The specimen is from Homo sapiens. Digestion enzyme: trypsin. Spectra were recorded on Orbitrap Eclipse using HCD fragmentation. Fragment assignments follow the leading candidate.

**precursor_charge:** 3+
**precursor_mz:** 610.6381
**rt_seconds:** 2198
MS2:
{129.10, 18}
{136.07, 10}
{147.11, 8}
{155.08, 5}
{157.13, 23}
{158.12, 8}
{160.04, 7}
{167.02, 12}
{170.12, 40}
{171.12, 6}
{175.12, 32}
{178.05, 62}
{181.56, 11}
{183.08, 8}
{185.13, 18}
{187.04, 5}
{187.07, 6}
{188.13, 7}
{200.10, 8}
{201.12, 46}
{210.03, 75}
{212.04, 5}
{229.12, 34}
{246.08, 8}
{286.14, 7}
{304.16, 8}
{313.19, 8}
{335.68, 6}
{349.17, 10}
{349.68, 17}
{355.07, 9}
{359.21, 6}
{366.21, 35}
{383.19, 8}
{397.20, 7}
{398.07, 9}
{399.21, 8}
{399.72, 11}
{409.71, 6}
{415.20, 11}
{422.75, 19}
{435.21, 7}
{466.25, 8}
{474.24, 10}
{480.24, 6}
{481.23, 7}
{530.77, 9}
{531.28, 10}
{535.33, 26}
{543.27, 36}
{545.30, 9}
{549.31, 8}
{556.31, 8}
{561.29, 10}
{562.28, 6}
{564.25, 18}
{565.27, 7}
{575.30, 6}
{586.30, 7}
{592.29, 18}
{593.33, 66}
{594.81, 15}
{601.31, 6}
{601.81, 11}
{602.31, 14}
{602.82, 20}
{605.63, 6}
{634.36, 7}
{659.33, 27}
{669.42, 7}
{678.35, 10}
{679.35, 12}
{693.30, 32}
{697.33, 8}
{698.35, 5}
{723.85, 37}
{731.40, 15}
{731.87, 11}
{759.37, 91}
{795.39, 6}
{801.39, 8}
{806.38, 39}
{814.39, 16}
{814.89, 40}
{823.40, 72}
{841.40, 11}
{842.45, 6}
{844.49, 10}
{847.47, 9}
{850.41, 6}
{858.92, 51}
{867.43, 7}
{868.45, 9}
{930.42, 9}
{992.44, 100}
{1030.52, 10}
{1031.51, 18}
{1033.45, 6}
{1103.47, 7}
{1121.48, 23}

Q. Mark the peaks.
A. y1 +R at 175.12, y2 +E at 304.16, y6++ at 409.71, y7++ +E at 474.24, y8++ +L at 530.77, y9++ +Q at 594.81, y10++ +E at 659.33, y11++ +E at 723.85, y12++ +A at 759.37, y13++ +Q at 823.40, y14++ +A at 858.92, b2 +LA at 185.13, b3 +Q at 313.19, y6-NH3 at 801.39, y7-NH3 at 930.42, y9-NH3++ at 586.30, y13-H2O++ at 814.39, y13-NH3++ at 814.89, y14-NH3++ at 850.41, b4-H2O at 366.21, a2 at 157.13, y8++ iso1 at 531.28

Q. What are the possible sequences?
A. LAQAEEQLEQETRER (confidence 99%)
Probably mixed in: VEGELEEMER/2 at m/z 610.78, with b2 at 229.12, y3 at 435.21, y4 at 564.25, y5 at 693.30, y6 at 806.38, y8 at 992.44, y9 at 1121.48